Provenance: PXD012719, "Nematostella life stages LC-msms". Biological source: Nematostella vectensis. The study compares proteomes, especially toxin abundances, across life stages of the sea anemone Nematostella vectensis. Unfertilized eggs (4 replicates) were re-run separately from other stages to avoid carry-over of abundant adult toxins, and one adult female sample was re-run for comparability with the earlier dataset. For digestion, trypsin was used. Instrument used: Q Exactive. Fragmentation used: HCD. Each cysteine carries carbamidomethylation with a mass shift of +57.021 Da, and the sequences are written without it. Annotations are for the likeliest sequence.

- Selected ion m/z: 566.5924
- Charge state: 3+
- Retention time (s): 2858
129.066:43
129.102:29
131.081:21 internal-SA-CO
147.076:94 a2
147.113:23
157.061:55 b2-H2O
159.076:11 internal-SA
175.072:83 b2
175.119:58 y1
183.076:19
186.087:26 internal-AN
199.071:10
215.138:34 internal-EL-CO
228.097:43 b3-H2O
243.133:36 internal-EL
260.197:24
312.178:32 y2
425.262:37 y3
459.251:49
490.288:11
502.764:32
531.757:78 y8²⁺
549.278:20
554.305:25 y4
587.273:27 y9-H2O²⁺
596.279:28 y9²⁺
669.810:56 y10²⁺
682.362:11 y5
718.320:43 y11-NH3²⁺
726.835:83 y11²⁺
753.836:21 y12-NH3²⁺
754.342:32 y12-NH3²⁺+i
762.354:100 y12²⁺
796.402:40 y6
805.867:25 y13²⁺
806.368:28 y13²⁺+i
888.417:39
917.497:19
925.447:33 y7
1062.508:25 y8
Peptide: SSANFEHENQELHR - 99%
Mods: none
Elemental formula: C70H104N24O26
Theoretical neutral mass: 1696.7554 Da
Precursor mass error: +0.0 ppm
Intensity explained: 79%
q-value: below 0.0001
Species: Nematostella vectensis